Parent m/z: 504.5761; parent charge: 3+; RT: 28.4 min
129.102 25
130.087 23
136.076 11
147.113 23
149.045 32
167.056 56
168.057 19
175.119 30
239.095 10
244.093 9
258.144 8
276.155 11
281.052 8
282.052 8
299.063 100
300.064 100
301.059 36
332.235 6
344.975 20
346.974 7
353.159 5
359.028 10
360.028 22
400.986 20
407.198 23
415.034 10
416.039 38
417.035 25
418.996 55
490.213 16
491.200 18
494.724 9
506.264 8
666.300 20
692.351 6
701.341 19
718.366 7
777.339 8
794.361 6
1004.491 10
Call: QNQHPLQC[+57.0215]VMEK - 0.99
Mods: carbamidomethylation on C8
Calculated mass: 1510.7021 Da
Intensity explained: 27%
Bond coverage: 7 of 11
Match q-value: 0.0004
Species: Brucella abortus
Order not fixed by the main ion series: Q1-H4, P5-L6
Assigned peaks: y1-H2O = 129.10, y3 = 407.20, y1-NH3 = 130.09, y1 = 147.11, y5 = 666.30, b6-NH3 = 701.34, b4-NH3 = 491.20, b4-H2O = 490.21, y2 = 276.16, y8 = 1004.49, b8-H2O(2+) = 494.72, y2-H2O = 258.14, y4 = 506.26, y6-NH3 = 777.34, b6 = 718.37, y6 = 794.36, b3-H2O = 353.16

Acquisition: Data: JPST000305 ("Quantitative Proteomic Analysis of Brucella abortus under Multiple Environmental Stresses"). Species of origin: Brucella abortus. The sample: strain: 104-M; material: cells. The protein sample was treated with trypsin for digestion. The spectra were recorded on Q Exactive.